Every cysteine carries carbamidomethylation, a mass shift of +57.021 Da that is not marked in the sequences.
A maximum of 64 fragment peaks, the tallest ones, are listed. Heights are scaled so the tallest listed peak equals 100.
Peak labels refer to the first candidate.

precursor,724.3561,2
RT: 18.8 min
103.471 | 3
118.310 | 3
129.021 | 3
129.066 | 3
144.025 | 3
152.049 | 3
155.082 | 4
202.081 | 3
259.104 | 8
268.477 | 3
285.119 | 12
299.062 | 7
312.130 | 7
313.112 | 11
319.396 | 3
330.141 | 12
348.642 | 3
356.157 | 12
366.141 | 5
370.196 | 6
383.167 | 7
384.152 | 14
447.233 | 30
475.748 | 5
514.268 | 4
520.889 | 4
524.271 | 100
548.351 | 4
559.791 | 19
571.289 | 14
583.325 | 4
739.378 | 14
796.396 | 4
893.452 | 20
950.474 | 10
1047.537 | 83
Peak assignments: y5 = 514.27, y6 +G = 571.29, y8 +PA = 739.38, y8^2 = 370.20, y9 +G = 796.40, y10 +P = 893.45, y10^2 = 447.23, y11 +G = 950.47, y11^2 = 475.75, y12 +P = 1047.54, y12^2 = 524.27, y13^2 +A = 559.79, b2 +SN = 202.08, b3 +G = 259.10, b4 +A = 330.14, b4-H2O = 312.13, b4-NH3 = 313.11, b5-H2O = 383.17, b5-NH3 = 384.15, int. GA = 129.07, int. PG = 155.08
Call: SNGAAPGPGPAGPQGGR
Est. probability: 0.99
Not ruled out: none in contention
Modified residues: none; Elemental formula: C59H94N22O21; Intensity explained: 84%; Backbone bonds with an ion: 10 of 16; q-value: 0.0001; Source protein: RNA recognition motif-containing protein (TGGT1_265250, S7UGW5); Location: 414-430; Taxon: Toxoplasma gondii; Precursor neutral mass: 1446.698 Da

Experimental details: The specimen is from Toxoplasma gondii GT1. The proteins were cleaved with trypsin. Tandem mass spectra were obtained on Q Exactive Plus.